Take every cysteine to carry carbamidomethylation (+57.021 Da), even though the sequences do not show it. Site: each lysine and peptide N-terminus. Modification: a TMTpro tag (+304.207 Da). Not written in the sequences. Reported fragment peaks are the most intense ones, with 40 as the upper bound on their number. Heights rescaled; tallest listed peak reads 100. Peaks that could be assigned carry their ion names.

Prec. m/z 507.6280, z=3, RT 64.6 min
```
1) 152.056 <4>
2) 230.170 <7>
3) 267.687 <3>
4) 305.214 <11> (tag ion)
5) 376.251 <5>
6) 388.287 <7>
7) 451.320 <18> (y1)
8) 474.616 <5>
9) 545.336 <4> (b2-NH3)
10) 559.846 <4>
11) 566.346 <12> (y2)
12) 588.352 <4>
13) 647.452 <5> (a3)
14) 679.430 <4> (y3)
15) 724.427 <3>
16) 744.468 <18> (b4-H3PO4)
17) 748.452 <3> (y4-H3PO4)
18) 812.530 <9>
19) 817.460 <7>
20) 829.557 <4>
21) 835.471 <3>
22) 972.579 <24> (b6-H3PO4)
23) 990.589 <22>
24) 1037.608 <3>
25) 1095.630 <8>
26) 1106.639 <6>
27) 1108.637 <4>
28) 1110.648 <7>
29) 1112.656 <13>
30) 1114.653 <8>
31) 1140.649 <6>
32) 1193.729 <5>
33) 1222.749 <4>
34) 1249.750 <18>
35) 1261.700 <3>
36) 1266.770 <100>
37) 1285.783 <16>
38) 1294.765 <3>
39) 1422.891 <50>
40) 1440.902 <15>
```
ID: RTLS(ph)IDK
Match probability: 0.60
Close rivals: RTIS(ph)LDK, probability 0.35
Observed mass: 1519.862 Da

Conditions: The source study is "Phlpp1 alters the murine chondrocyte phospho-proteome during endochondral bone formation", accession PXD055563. The sample was prepared from Mus musculus. The sample: material: chondrocytes; extract: phosphopeptide enriched (Fe-NTA); fraction: 02. The digest was prepared with trypsin. Instrument for these spectra: Orbitrap Fusion Lumos.